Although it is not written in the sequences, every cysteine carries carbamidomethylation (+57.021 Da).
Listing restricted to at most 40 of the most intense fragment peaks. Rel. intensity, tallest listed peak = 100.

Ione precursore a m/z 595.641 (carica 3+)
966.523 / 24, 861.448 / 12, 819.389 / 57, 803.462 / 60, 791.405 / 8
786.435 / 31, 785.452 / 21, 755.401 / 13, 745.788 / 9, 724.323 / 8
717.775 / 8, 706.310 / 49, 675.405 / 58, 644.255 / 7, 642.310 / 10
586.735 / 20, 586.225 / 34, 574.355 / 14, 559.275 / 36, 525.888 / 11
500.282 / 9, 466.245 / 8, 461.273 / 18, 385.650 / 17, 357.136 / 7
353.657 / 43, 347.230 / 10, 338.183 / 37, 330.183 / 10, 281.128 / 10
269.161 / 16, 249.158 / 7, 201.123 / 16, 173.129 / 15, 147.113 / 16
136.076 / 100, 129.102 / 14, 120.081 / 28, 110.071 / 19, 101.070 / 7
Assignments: 101.070 is immonium Q; 129.102 is y1-H2O; 136.076 is immonium Y; 147.113 is y1; 173.129 is internal SL-CO; 201.123 is internal SL; 347.230 is y3; 353.657 is b6++; 461.273 is y4; 559.275 is b5; 574.355 is y5; 642.310 is b6-CH4SO; 675.405 is y6; 706.310 is b6; 785.452 is y7-H2O; 786.435 is y7-NH3; 803.462 is y7; 819.389 is b7; 966.523 is y8
Putative peptide: DKSEVM(+15.99)LYQTINSLK
Reliability: almost certain
Modifications: oxidation on M6
Molecular formula: C77H129N19O27S
Calculated monoisotopic mass: 1783.9026 Da
Bond coverage: 9 of 14
Observed mass: 1783.901 Da

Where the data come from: The sample originates from Homo sapiens. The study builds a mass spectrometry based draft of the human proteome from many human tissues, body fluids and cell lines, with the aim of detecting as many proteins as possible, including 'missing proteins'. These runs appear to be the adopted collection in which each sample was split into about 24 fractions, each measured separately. The protease used was trypsin. Fragmentation type: HCD.